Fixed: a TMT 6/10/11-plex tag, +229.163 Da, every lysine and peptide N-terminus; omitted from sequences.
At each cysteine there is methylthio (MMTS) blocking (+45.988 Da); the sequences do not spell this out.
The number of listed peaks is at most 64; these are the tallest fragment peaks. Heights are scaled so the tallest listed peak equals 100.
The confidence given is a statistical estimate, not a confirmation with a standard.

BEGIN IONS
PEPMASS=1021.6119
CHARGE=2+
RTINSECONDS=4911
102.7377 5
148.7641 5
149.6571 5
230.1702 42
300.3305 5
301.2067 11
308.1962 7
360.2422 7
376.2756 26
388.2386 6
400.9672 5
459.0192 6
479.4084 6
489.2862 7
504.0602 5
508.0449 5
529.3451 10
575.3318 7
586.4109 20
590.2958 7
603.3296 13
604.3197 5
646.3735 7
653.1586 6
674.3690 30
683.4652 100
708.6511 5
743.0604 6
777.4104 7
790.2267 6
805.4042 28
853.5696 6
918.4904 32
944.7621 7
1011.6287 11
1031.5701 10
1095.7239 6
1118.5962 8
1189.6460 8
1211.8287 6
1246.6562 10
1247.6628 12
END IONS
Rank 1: ASTNAMLISAGLPPLK
P(correct): 0.99
Modifications: only the fixed ones | Chemical formula: C86[13C]8H162N20[15N]2O25S | Mass error: +4.0 ppm | Share of listed intensity explained: 79% | Backbone bonds with an ion: 14 of 15 | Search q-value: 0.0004 | Protein: ATP-dependent RNA helicase DHX15 (DHX15, G1SIW1) | Taxon: Oryctolagus cuniculus | Observed mass: 2041.209 Da
Matched peaks: 230.1702 = tag ion, 301.2067 = b1, 308.1962 = internal LPP, 360.2422 = a2, 376.2756 = y1, 388.2386 = b2, 489.2862 = b3, 575.3318 = a4, 586.4109 = y3, 603.3296 = b4, 646.3735 = a5, 674.3690 = b5, 683.4652 = y4, 777.4104 = a6, 805.4042 = b6, 853.5696 = y6, 918.4904 = b7, 1011.6287 = y8, 1031.5701 = b8, 1118.5962 = b9, 1189.6460 = b10, 1246.6562 = b11, 1247.6628 = b11 isotope

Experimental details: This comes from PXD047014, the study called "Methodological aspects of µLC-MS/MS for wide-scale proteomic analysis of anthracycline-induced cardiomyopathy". Taxon: Oryctolagus cuniculus. Sample details: strain: New Zealand White; material: left ventricular myocardium; tmt channels: daunorubicin-treated and saline control, 3 animals each. Protease used: trypsin. Measured on Q Exactive (HCD).